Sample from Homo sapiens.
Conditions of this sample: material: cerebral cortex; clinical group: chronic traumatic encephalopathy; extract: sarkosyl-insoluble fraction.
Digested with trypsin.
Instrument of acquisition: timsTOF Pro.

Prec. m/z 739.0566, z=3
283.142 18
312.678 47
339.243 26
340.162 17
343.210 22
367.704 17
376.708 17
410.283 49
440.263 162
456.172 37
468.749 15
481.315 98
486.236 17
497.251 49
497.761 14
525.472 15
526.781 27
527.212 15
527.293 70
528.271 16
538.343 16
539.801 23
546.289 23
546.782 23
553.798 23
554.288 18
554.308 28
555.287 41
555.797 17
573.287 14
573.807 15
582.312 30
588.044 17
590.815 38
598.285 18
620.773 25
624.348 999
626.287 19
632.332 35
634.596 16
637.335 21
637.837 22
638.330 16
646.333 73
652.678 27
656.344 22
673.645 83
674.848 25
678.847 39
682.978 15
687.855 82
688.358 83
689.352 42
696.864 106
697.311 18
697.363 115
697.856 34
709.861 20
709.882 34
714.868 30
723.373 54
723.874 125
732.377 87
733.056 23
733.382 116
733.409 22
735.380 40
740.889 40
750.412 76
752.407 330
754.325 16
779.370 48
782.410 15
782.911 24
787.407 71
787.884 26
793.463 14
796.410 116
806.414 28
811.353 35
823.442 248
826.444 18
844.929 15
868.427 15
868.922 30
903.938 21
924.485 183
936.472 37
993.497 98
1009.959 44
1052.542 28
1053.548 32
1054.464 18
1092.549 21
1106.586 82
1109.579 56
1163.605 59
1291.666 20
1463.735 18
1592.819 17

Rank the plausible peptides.
KPLAAPGDGEGLGQTAQPSPPAR
ID confidence: 0.99
Other possibilities: none found

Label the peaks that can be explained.
y6^2 312.678, b3 339.243, y3 343.210, y7-H2O^2 367.704, y7^2 376.708, b4 410.283, y4 440.263, internal PGDGE 456.172, b10^2 468.749, b5 481.315, b11^2 497.251, y10^2 526.781, y5 527.293, y11-H2O^2 546.289, y11-NH3^2 546.782, b12^2 553.798, y11^2 555.287, b13^2 582.312, y6 624.348, b14-H2O^2 637.335, b14-H2O^2 M+1 637.837, b14^2 646.333, b15-H2O^2 687.855, b15-NH3^2 688.358, b15^2 696.864, b15^2 M+1 697.363, b16-H2O^2 723.373, b16-NH3^2 723.874, b16^2 732.377, parent-H2O^3 733.056, y15^2 733.382, y7-NH3 735.380, b8 750.412, y7 752.407, b17-H2O^2 787.407, b17-NH3^2 787.884, b17^2 796.410, y8-NH3 806.414, y8 823.442, b18^2 844.929, y9 924.485, b10 936.472, b11 993.497, y10 1052.542, y10 M+1 1053.548, y11-NH3 1092.549, b12 1106.586, y11 1109.579, b13 1163.605, b14 1291.666, b16 1463.735

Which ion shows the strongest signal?
The m/z 624.348 peak is y6, meaning the last 6 residues (PSPPAR), charge 1+.

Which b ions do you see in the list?
b3, b4, b5, b8, b10, b11, b12, b13, b14, b15, b16, b17 and b18.

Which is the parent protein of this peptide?
Centrosomal protein of 170 kDa protein B (CEP170B, Q9Y4F5), residues 811 to 833.

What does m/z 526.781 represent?
The signal at m/z 526.781 corresponds to y10^2, namely the last 10 residues (QTAQPSPPAR), charge 2+.